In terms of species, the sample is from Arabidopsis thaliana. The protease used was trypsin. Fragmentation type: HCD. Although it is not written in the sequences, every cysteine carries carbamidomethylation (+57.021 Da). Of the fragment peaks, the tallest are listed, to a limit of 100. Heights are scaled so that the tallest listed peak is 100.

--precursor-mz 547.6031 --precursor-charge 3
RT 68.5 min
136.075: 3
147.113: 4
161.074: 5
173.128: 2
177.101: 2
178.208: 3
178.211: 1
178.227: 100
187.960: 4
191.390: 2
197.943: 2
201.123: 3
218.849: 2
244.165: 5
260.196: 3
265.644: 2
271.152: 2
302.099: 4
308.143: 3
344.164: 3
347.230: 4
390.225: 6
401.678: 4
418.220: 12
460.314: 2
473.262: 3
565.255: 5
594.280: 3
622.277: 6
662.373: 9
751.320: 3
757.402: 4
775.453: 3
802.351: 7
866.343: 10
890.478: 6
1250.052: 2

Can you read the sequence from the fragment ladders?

From precursor m/z 547.6031 and charge 3+, the neutral mass comes to 1639.787 Da.

y series, read from the C-terminus, beginning at water plus a proton (19.018):
y1 147.113: +128.095 = K
y2 260.196: +113.083 = L/I
y3 347.230: +87.034 = S
y4 460.314: +113.084 = L/I
y6 662.373: +202.059 = a gap that could be A + M, or D + S
y7 775.453: +113.080 = L/I
y8 890.478: +115.025 = D
Last y ion to MH+: 750.32 = a gap, left open

b ions read from the N-terminal end; the starting point is a proton (1.007):
b2 271.152: +270.145 = a gap that could be N + R
b3 418.220: +147.068 = F
b4 565.255: +147.035 = M(+15.99)
b5 622.277: +57.022 = G
b6 751.320: +129.043 = E
b7 866.343: +115.023 = D

Result: <gap 270.145>FM[+15.9949]GEDL<gap 202.059>LSLK, incomplete where a mass is shown. Leu and Ile weigh the same, so both are written L.

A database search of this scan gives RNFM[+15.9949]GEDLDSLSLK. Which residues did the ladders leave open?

270.145 Da is RN, whose residues add up to 270.144.
202.059 Da is DS, whose residues add up to 202.059.
Calculated mass 1639.788 Da; observed 1639.787 Da.

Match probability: 0.99
Fragment ions:
- y1, 147.11
- y2, 260.20
- b2, 271.15
- GED internal, 302.10
- y3, 347.23
- a3, 390.23
- b3, 418.22
- y4, 460.31
- b4, 565.26
- a5, 594.28
- b5, 622.28
- y6, 662.37
- b6, 751.32
- y7, 775.45
- b7-CH4SO, 802.35
- b7, 866.34
- y8, 890.48